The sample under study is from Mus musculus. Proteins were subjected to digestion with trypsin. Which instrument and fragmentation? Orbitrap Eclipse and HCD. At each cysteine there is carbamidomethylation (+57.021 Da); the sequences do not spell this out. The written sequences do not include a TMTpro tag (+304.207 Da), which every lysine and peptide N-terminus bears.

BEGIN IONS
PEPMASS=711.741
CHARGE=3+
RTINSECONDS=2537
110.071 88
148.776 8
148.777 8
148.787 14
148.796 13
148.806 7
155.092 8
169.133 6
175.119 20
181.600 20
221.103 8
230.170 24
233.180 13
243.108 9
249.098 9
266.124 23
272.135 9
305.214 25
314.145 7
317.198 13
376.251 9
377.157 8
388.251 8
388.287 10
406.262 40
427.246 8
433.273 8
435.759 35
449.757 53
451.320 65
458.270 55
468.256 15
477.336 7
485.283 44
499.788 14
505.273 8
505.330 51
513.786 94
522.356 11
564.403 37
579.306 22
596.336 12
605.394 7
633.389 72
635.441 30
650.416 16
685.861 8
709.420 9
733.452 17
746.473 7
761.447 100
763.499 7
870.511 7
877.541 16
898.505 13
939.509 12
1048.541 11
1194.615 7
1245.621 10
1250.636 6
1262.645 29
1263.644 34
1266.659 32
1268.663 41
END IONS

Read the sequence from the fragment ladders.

Converting the precursor at m/z 711.741 (3+) to neutral mass gives 2132.201 Da.

y ions: C-terminus first, starting mass water plus a proton (19.018):
y1 451.320: +432.302 = K(+304.21)
y2 564.403: +113.083 = L/I
y3 635.441: +71.038 = A
y4 763.499: +128.058 = Q
y5 877.541: +114.042 = N
MH+ minus the last y ion: 1255.67 = an unread stretch

Start at 1.007 (a proton) and follow the b series from the N-terminus:
b1 406.262: +405.255 = T with the terminal +304.21
b2 505.330: +99.068 = V
b3 633.389: +128.059 = Q
b4 761.447: +128.058 = Q
b5 898.505: +137.058 = H

Between the cleavages of b 898.505 and y 877.541, by the precursor mass: 358.17 = an unread stretch

These singly charged ions give only part of the sequence: TVQQH(358.17 Da)NQALK. I and L are not distinguished.

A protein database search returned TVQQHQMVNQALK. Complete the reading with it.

358.17: QMV, 358.167 by calculation
The peptide's calculated mass is 2132.202 Da.

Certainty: 99%
Peaks accounted for:
- 110.071: Imm-H
- 243.108: internal-NQ
- 266.124: internal-QH
- 305.214: tag ion
- 314.145: internal-NQA
- 406.262: b1
- 449.757: b5^2
- 451.320: y1
- 477.336: a2
- 505.273: b6-NH3^2
- 505.330: b2
- 513.786: b6^2
- 564.403: y2
- 579.306: b7^2
- 605.394: a3
- 633.389: b3
- 635.441: y3
- 685.861: b9^2
- 733.452: a4
- 746.473: y4-NH3
- 761.447: b4
- 763.499: y4
- 870.511: a5
- 877.541: y5
- 898.505: b5